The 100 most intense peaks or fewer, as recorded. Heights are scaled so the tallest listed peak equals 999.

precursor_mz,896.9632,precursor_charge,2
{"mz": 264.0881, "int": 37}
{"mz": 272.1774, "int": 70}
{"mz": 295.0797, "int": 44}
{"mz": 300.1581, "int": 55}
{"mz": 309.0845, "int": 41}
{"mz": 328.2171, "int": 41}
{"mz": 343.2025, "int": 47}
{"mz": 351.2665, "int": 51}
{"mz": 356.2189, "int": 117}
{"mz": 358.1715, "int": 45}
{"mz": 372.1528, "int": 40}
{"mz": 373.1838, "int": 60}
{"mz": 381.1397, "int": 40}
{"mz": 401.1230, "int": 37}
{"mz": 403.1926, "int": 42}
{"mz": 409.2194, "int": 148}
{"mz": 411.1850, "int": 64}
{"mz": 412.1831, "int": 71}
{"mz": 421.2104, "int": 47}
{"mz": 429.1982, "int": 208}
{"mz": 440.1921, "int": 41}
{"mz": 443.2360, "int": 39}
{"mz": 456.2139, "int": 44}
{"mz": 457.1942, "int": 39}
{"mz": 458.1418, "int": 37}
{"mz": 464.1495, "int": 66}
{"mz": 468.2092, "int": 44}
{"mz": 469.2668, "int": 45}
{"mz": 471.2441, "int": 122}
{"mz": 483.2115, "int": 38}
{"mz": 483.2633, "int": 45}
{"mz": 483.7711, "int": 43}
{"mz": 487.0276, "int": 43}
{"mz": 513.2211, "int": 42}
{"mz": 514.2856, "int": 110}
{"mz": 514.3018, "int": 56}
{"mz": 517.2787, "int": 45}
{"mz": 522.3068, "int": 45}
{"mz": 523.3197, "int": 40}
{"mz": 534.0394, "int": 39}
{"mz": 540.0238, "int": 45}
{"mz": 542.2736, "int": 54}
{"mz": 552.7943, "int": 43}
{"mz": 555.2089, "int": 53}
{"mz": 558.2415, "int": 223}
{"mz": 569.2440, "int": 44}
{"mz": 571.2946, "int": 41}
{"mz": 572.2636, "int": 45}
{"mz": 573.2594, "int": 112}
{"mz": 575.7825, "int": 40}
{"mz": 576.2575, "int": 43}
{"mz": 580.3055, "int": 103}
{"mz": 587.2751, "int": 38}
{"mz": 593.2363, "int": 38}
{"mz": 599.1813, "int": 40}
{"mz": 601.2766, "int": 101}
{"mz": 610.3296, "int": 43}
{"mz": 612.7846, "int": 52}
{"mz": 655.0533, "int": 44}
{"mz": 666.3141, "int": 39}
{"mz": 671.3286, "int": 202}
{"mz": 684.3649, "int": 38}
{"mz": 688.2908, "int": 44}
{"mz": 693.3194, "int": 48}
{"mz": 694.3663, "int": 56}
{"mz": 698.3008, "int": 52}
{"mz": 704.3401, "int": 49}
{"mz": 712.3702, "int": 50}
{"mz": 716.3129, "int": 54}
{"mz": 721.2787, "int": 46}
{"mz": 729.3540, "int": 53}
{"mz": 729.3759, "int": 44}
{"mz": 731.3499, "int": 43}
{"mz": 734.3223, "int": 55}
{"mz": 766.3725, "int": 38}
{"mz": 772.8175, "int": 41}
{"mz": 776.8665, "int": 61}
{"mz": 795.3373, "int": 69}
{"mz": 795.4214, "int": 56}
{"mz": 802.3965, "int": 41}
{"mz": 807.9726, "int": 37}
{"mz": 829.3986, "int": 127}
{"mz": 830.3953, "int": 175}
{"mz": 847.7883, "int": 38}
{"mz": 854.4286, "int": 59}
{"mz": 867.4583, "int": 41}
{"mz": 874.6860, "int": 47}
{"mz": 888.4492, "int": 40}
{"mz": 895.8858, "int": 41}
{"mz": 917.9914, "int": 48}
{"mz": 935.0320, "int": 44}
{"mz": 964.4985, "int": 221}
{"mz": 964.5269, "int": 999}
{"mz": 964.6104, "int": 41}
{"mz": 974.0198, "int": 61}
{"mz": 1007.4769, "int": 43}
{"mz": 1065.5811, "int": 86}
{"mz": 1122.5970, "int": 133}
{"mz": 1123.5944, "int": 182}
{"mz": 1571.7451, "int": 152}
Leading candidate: ADLELEGTPPFTIAYR
Chance of being right: 99%
Other possibilities: none
Modified residues: none
Formula: C82H125N19O26
Calculated monoisotopic mass: 1791.9043 Da
Explained intensity: 39%
Taxon: Schizosaccharomyces pombe
Observed mass: 1791.912 Da
Order not fixed by the main ion series: A1-L3, P10-T12, A14-R16
Peak assignments:
* 409.2194 = y3
* 522.3068 = y4
* 867.4583 = y7
* 964.5269 = y8
* 1065.5811 = y9
* 1122.5970 = y10
* 300.1581 = b3
* 429.1982 = b4
* 542.2736 = b5
* 671.3286 = b6
* 829.3986 = b8
* 552.7943 = y10-H2O 2+
* 795.4214 = y14-NH3 2+
* 411.1850 = b4-H2O
* 514.2856 = a5
* 888.4492 = parent-NH3 2+
* 356.2189 = int. LEL
* 471.2441 = int. DLEL
* 1123.5944 = y10 13C

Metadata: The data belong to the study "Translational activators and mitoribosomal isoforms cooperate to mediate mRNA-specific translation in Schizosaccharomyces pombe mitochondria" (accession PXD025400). This one is from Schizosaccharomyces pombe 927. Enzyme used for proteolysis: trypsin. For these measurements the instrument was timsTOF Pro.